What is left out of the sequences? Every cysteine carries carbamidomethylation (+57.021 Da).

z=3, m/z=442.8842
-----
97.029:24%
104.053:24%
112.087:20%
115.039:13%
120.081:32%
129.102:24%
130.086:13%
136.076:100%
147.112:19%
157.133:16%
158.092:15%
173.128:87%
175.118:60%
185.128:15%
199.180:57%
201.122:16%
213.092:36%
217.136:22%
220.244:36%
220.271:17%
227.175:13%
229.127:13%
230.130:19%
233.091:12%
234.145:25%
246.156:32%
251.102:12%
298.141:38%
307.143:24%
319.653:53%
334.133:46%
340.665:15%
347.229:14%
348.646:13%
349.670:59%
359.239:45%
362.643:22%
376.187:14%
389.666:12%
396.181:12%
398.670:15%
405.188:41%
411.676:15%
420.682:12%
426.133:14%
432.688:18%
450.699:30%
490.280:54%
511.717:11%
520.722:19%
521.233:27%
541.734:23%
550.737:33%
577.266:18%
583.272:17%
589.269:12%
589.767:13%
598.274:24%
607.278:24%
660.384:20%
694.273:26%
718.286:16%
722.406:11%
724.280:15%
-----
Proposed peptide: ILAESDGIMIAR + a calcium ion in place of two protons (+37.947 Da) (site open), probability 90%
Taxon: Plasmodium falciparum
Precursor neutral mass: 1325.631 Da
Identified fragments:
-----
97.029:24% (?)
104.053:24% (immonium M)
112.087:20% (immonium R-NH3)
115.039:13% (?)
120.081:32% (?)
129.102:24% (?)
130.086:13% (?)
136.076:100% (?)
147.112:19% (?)
157.133:16% (?)
158.092:15% (y1-NH3)
173.128:87% (?)
175.118:60% (y1)
185.128:15% (?)
199.180:57% (a2)
201.122:16% (?)
213.092:36% (?)
217.136:22% (?)
220.244:36% (?)
220.271:17% (?)
227.175:13% (b2)
229.127:13% (y2-NH3)
230.130:19% (?)
233.091:12% (?)
234.145:25% (?)
246.156:32% (y2)
251.102:12% (?)
298.141:38% (?)
307.143:24% (?)
319.653:53% (?)
334.133:46% (?)
340.665:15% (?)
347.229:14% (?)
348.646:13% (?)
349.670:59% (?)
359.239:45% (y3)
362.643:22% (?)
376.187:14% (?)
389.666:12% (?)
396.181:12% (?)
398.670:15% (y7-NH3++)
405.188:41% (y11+++)
411.676:15% (?)
420.682:12% (?)
426.133:14% (?)
432.688:18% (?)
450.699:30% (y8++)
490.280:54% (y4)
511.717:11% (?)
520.722:19% (?)
521.233:27% (?)
541.734:23% (y10-H2O++)
550.737:33% (y10++)
577.266:18% (?)
583.272:17% (?)
589.269:12% (?)
589.767:13% (?)
598.274:24% (y11-H2O++)
607.278:24% (y11++)
660.384:20% (y6)
694.273:26% (?)
718.286:16% (?)
722.406:11% (?)
724.280:15% (b7)
-----

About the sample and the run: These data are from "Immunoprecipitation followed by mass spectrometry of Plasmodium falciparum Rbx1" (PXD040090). organism=Plasmodium falciparum 3D7. Parasite lysates (NP-40) immunoprecipitated with Myc-Trap beads; eluates stacked on SDS-PAGE, in-gel trypsin digestion; LC-MS/MS on Q Exactive HF with HCD fragmentation. Sample details: treatment: Myc-Trap immunoprecipitation; extract: anti-Myc immunoprecipitate eluate. The peptides come from proteins digested with trypsin. The peptide ions were fragmented by HCD; the mass spectrometer was Q Exactive HF.